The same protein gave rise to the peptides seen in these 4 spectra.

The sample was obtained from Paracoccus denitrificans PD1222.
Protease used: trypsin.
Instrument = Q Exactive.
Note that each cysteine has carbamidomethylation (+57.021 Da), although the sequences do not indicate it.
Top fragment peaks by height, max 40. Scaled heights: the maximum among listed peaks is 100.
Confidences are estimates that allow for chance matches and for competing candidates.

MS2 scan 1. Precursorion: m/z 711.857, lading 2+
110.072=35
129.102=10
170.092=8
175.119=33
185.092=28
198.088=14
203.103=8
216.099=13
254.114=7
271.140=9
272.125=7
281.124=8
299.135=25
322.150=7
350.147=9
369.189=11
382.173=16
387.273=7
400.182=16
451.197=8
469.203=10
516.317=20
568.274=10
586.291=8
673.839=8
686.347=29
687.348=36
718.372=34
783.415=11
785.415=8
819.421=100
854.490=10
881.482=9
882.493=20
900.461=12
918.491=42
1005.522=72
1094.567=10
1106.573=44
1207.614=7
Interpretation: GGTTTSVTSDEVLR (99%)
Explained peaks:
110.072=35 n/a
129.102=10 n/a
170.092=8 n/a
175.119=33 y1
185.092=28 int(TT-18)
198.088=14 b3-18
203.103=8 int(TT)
216.099=13 b3
254.114=7 n/a
271.140=9 n/a
272.125=7 n/a
281.124=8 n/a
299.135=25 b4-18
322.150=7 n/a
350.147=9 n/a
369.189=11 n/a
382.173=16 n/a
387.273=7 y3
400.182=16 b5-18
451.197=8 n/a
469.203=10 n/a
516.317=20 y4
568.274=10 n/a
586.291=8 b7-18
673.839=8 n/a
686.347=29 n/a
687.348=36 n/a
718.372=34 y6
783.415=11 n/a
785.415=8 n/a
819.421=100 y7
854.490=10 n/a
881.482=9 n/a
882.493=20 n/a
900.461=12 n/a
918.491=42 y8
1005.522=72 y9
1094.567=10 n/a
1106.573=44 y10
1207.614=7 y11
Another precursor seems to contribute: RPDQTIAVPDHNVPTTPDR, 3+, precursor 710.36. Ions: b3 (369.189), y6 (686.347), y7 (785.415), b8 (881.482)

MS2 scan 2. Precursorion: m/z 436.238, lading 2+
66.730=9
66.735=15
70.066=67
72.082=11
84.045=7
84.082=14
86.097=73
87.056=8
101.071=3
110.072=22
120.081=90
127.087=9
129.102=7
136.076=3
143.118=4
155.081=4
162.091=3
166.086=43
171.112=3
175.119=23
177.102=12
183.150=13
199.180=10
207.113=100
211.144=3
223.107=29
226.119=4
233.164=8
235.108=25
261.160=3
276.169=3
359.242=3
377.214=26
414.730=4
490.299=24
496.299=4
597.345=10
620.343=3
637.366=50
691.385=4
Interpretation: SFFLTTR (99%)
Explained peaks:
66.730=9 n/a
66.735=15 n/a
70.066=67 n/a
72.082=11 n/a
84.045=7 n/a
84.082=14 n/a
86.097=73 L/I immonium
87.056=8 n/a
101.071=3 n/a
110.072=22 n/a
120.081=90 F immonium
127.087=9 n/a
129.102=7 n/a
136.076=3 n/a
143.118=4 n/a
155.081=4 n/a
162.091=3 n/a
166.086=43 n/a
171.112=3 n/a
175.119=23 y1
177.102=12 n/a
183.150=13 n/a
199.180=10 n/a
207.113=100 a2
211.144=3 n/a
223.107=29 n/a
226.119=4 n/a
233.164=8 int(FL-28)
235.108=25 b2
261.160=3 int(FL)
276.169=3 y2
359.242=3 n/a
377.214=26 y3
414.730=4 n/a
490.299=24 y4
496.299=4 n/a
597.345=10 n/a
620.343=3 y5-17
637.366=50 y5
691.385=4 n/a

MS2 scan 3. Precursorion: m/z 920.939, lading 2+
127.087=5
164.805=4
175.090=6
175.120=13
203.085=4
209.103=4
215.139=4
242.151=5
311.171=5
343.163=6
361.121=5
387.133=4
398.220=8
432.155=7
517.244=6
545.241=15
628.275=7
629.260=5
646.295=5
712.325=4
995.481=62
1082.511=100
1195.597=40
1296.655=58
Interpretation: AMDNLTISPSVEFSSSR (99%)
Explained peaks:
127.087=5 n/a
164.805=4 n/a
175.090=6 a2
175.120=13 y1
203.085=4 b2
209.103=4 n/a
215.139=4 int(LT)
242.151=5 n/a
311.171=5 n/a
343.163=6 int(DNL)
361.121=5 int(MDN)
387.133=4 n/a
398.220=8 n/a
432.155=7 b4
517.244=6 a5
545.241=15 b5
628.275=7 b6-18
629.260=5 b6-17
646.295=5 b6
712.325=4 y6
995.481=62 y9
1082.511=100 y10
1195.597=40 y11
1296.655=58 y12

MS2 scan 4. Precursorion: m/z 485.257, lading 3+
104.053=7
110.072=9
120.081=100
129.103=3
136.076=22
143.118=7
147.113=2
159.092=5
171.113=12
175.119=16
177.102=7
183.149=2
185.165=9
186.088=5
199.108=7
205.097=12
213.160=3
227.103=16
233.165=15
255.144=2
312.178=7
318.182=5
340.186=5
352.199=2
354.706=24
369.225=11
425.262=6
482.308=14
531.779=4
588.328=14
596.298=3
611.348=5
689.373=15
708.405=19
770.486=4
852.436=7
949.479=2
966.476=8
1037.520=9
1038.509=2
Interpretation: FGLVANYTYLHR (99%)
Explained peaks:
104.053=7 n/a
110.072=9 H immonium
120.081=100 F immonium
129.103=3 n/a
136.076=22 Y immonium
143.118=7 int(GL-28)
147.113=2 n/a
159.092=5 n/a
171.113=12 int(GL)
175.119=16 y1
177.102=7 a2
183.149=2 n/a
185.165=9 int(LV-28)
186.088=5 int(AN)
199.108=7 n/a
205.097=12 b2
213.160=3 int(LV)
227.103=16 n/a
233.165=15 n/a
255.144=2 n/a
312.178=7 y2
318.182=5 b3
340.186=5 n/a
352.199=2 n/a
354.706=24 n/a
369.225=11 n/a
425.262=6 y3
482.308=14 n/a
531.779=4 n/a
588.328=14 y4
596.298=3 n/a
611.348=5 n/a
689.373=15 y5
708.405=19 n/a
770.486=4 n/a
852.436=7 y6
949.479=2 n/a
966.476=8 y7
1037.520=9 y8
1038.509=2 n/a

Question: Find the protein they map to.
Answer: TonB-dependent receptor (Pden_1171, A1B182).

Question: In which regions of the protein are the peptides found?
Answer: GGTTTSVTSDEVLR (49-62), FGLVANYTYLHR (570-581), AMDNLTISPSVEFSSSR (609-625), SFFLTTR (688-694).

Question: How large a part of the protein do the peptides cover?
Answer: 7%, that is 50 of 697 residues.